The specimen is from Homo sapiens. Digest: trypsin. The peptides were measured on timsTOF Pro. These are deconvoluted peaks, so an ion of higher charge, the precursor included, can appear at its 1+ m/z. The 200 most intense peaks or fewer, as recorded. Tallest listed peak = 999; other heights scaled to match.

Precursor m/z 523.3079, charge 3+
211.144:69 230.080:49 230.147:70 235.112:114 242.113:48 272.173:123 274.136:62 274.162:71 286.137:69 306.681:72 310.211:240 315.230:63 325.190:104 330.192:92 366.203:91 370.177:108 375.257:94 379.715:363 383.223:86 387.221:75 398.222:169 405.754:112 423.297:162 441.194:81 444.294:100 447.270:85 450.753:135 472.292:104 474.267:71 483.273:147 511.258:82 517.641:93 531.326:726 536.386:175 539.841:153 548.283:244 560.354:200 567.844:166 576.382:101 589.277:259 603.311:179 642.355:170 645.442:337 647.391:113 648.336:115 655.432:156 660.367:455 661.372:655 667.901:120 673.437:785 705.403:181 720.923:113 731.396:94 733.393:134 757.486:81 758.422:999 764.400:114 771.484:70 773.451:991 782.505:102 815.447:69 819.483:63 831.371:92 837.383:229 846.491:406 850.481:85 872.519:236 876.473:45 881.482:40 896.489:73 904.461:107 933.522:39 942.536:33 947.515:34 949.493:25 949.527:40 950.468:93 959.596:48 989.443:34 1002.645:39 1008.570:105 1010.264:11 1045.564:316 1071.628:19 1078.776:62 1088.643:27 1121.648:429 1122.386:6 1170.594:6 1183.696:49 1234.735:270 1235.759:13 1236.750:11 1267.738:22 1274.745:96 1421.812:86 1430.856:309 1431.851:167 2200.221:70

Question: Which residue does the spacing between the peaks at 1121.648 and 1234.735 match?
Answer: Subtraction gives 113.087, which matches the residue mass of leucine or isoleucine (L/I) (113.084).

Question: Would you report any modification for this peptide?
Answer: No, nothing to report.

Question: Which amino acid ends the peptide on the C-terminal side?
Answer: Lysine, i.e. K.

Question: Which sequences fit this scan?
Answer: HPVLLLHPLGGWTK 99%

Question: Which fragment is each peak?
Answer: 758.422 (y7+), 673.437 (b6+), 661.372 (y6+), 1121.648 (y10+), 379.715 (y7++), 645.442 (a6+), 1430.856 (y13+), 1234.735 (y11+), 548.283 (y5+), 310.211 (PVL internal), 560.354 (b5+), 1431.851 (y13+ iso1), 567.844 (b11++), 423.297 (PVLL internal), 655.432 (b6-H2O+), 405.754 (b7++), 1008.570 (y9+), 325.190 (PLGG internal), 1421.812 (b13+), 447.270 (b4+)

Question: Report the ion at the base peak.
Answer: For m/z 758.422, the assignment is y7+: the last 7 residues (PLGGWTK), charge 1+.